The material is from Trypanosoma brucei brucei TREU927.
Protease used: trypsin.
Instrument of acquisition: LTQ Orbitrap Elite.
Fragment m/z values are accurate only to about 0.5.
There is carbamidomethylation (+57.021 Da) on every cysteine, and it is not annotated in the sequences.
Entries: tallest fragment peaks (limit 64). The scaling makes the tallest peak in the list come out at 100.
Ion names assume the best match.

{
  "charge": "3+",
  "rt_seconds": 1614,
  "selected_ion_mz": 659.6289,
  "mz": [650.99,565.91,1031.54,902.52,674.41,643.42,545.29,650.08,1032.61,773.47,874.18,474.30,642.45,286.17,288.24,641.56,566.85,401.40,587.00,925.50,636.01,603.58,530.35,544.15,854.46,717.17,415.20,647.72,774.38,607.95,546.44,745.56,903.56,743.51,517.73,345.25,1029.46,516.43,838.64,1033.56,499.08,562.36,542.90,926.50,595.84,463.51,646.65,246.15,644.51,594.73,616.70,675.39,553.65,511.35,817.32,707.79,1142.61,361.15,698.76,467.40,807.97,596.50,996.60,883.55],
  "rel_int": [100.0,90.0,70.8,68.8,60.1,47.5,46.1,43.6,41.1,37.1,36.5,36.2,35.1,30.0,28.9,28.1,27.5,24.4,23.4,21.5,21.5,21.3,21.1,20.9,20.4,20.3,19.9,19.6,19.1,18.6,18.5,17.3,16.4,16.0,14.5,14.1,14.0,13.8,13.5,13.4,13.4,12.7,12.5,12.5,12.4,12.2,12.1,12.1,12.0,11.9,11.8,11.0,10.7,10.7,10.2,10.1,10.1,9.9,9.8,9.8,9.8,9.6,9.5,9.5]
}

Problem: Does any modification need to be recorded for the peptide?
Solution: No reportable modification.

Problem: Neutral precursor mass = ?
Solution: 1975.865 Da [(m/z − 1.00728) × 3].

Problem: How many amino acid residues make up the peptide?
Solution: The peptide is 19 residues long.

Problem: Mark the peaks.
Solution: 246.15 = y2 +AR, 345.25 = y3 +V, 474.30 = y4 +E, 545.29 = y5 +A, 674.41 = y6 +E, 745.56 = y7 +A, 517.73 = y9^2 +CE, 838.64 = y16^2, 874.18 = y17^2 +A, 717.17 = b14^2, 817.32 = b16^2 +AE, 607.95 = b12-18^2, 643.42 = b13-18^2, 743.51 = b15-18^2, 807.97 = b16-18^2, 616.70 = b12^2 or y18^3, 546.44 = y5 13C, 675.39 = y6 13C

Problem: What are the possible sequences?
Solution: ETAGTGHAFACEAEAEVAR
ID confidence: 99%
Competing matches: none close

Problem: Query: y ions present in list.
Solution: y2, y3, y4, y5, y6, y7, y9, y16 and y17.

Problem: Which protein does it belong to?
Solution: Kinteoplast poly(A) polymerase complex 1 subunit (Tb11.01.7510, Q381K1), residues 419 to 437.

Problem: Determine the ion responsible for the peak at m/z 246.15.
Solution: mz=246.15; ion=y2; description=the last 2 residues (AR), charge 1+